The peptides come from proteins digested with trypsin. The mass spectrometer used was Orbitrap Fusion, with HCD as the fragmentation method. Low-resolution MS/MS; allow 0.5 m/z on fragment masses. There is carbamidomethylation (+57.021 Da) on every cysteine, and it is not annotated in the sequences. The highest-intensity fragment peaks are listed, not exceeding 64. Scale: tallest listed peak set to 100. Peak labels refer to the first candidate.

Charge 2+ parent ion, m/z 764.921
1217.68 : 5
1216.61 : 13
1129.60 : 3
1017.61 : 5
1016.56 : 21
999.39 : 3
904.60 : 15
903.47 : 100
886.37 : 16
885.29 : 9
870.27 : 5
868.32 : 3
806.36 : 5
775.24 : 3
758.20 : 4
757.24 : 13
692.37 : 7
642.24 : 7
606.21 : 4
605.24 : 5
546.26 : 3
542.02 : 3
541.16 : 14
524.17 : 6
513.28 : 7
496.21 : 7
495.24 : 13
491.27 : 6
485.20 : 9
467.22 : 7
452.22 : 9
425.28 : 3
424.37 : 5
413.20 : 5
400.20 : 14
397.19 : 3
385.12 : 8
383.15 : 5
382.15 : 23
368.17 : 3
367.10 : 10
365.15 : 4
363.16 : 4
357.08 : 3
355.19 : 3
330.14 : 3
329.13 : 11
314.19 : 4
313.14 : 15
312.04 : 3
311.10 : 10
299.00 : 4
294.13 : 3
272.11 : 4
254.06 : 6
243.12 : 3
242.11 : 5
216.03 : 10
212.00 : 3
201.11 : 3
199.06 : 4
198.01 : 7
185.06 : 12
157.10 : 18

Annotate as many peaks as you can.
{"y3 +TDK": 363.16, "y4 +K": 491.27, "y5 +N": 605.24, "y6 +S": 692.37, "y7 +N": 806.36, "y8 +P": 903.47, "y8 2+": 452.22, "y9 +I": 1016.56, "y10 +L": 1129.60, "y11 +S": 1216.61, "b2 +AL": 185.06, "b3 +Q": 313.14, "b4 +S": 400.20, "b5 +L": 513.28, "y8-NH3": 886.37, "b4-H2O": 382.15, "b5-H2O": 495.24, "a2": 157.10, "a5": 485.20, "y8 M+1": 904.60, "y9 M+1": 1017.61, "y11 M+1": 1217.68}

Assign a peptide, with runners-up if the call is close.
ALQSLIPNSNKTDK - near certain, 99%

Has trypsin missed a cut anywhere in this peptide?
1 altogether: after K11.

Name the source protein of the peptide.
Transcription factor SPATULA (SPT, Q9FUA4), residues 219 to 232 (not unique: other genes encoding it, 3).

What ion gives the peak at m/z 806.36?
Peak at m/z 806.36, assigned y7: the last 7 residues (NSNKTDK), charge 1+.